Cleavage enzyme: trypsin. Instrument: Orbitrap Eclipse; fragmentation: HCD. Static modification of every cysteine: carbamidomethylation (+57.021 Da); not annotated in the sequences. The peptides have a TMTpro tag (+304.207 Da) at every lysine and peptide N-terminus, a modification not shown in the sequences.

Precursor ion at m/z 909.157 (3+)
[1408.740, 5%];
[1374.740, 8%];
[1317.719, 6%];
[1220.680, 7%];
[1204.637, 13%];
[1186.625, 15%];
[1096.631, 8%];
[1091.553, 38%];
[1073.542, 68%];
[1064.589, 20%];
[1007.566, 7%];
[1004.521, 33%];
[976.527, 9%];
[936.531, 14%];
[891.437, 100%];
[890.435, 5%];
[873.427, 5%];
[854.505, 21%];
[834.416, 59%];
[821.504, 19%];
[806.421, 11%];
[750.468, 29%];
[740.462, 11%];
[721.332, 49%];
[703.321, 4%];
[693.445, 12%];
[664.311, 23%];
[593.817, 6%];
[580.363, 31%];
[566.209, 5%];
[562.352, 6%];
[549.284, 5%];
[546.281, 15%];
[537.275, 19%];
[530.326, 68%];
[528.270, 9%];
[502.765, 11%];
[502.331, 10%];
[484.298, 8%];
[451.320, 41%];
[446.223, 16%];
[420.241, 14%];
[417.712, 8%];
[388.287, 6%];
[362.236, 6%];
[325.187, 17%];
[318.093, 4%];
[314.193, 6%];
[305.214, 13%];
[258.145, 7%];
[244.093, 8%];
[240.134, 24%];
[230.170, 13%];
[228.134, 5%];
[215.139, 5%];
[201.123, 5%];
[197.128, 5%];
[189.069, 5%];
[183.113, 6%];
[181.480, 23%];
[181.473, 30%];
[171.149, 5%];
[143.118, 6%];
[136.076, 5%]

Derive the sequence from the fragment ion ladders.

The precursor m/z of 909.157 at charge 3+ translates to a neutral mass of 2724.449 Da.

y ions: C-terminus first, starting mass water plus a proton (19.018):
y1 451.320: +432.302 = K(+304.21)
y2 580.363: +129.043 = E
y3 693.445: +113.082 = L/I
y4 750.468: +57.023 = G
y5 821.504: +71.036 = A
y6 936.531: +115.027 = D
y7 1007.566: +71.035 = A
y8 1064.589: +57.023 = G
y? 1220.680: +156.091 = a gap that fits R, or G + V (order open)
y? 1408.740: +188.060 = a gap that fits G + M, or S + T (order open)
MH+ - last y ion: 1316.72 = an unassigned stretch

Here is the b series, read from the N-terminus and starting from a proton (1.007):
b1 420.241: +419.234 = D with the terminal +304.21
b2 549.284: +129.043 = E
b3 664.311: +115.027 = D
b4 721.332: +57.021 = G
b5 834.416: +113.084 = L/I
b6 891.437: +57.021 = G
b7 1004.521: +113.084 = L/I
b8 1091.553: +87.032 = S
b9 1204.637: +113.084 = L/I
b10 1317.719: +113.082 = L/I
b11 1374.740: +57.021 = G

Joining the ladders at b 1374.740 and y 1220.680: 131.04 = M

What the steps support is DEDGLGLSLLGM(156.091 Da)GADAGLEK; they leave the rest open. Each L may be isoleucine.

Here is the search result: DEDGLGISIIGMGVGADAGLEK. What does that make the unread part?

GV accounts for the 156.091 gap (calc. 156.090).
The peptide's calculated mass is 2724.450 Da.

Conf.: 99%
Interpreted peaks: y1 (451.320); y2 (580.363); y3 (693.445); y4 (750.468); y5 (821.504); y6 (936.531); y7 (1007.566); y8 (1064.589); y10 (1220.680); y12 (1408.740); b1 (420.241); b2 (549.284); b3 (664.311); b4 (721.332); b5 (834.416); b6 (891.437); b7 (1004.521); b8 (1091.553); b9 (1204.637); b10 (1317.719); b11 (1374.740); y2-H2O (562.352); b4-H2O (703.321); b6-H2O (873.427); b8-H2O (1073.542); b9-H2O (1186.625); a5 (806.421); a7 (976.527); internal-IS-H2O (183.113); internal-GM (189.069); internal-IS (201.123); internal-GLG (228.134); internal-GIS-H2O (240.134); internal-GAD (244.093); internal-GIS (258.145); intact tag (305.214)